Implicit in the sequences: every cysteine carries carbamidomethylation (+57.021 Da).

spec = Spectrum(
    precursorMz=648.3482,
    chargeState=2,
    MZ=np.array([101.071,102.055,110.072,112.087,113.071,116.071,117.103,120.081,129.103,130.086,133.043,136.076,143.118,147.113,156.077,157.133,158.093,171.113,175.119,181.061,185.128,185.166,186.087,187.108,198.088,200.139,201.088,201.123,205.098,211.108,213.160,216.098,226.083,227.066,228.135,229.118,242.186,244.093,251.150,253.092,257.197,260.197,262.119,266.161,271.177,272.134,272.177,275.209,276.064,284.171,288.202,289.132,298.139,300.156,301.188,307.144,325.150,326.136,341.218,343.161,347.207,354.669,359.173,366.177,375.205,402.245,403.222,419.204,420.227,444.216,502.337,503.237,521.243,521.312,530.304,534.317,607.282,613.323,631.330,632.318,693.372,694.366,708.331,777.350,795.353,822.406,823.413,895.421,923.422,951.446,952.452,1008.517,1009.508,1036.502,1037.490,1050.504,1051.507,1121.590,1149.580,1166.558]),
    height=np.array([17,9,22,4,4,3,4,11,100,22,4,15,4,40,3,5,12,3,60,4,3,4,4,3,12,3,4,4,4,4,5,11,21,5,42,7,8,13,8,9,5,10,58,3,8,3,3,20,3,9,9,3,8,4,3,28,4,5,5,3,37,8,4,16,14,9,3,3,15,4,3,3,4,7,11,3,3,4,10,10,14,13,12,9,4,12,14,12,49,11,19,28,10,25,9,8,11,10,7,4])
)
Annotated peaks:
- y1 +K, 147.11
- y2 +I, 260.20
- b4, 444.22
- b5 +Y, 607.28
- b6 +T, 708.33
- b6(2+), 354.67
- b7 +S, 795.35
- b8 +Q, 923.42
- b9 +L, 1036.50
- b10 +I, 1149.58
- y1-18, 129.10
- y1-17, 130.09
- y2-18, 242.19
- b7-18, 777.35
- a8, 895.42
- a10, 1121.59
- immonium Q, 101.07
- immonium E, 102.06
- immonium R-17, 112.09
- immonium Y, 136.08
Top candidate: SRAEYTSQLIK (98%)
Theoretical neutral mass: 1294.6881 Da
Precursor mass error: -4.8 ppm
Share of listed intensity explained: 32%
Bonds covered: 7 of 10
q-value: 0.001
Protein match: Nucleolar protein 2 (NCU02511, Q7SHV1)
Location: 283-293
Neutral mass: 1294.682 Da
Order not fixed by the main ion series: S1-E4

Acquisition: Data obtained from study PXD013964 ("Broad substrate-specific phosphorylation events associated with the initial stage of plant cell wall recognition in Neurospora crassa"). organism=Neurospora crassa. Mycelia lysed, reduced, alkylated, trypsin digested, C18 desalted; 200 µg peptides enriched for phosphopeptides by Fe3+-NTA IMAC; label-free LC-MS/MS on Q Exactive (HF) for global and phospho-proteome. Proteins were proteolysed with trypsin.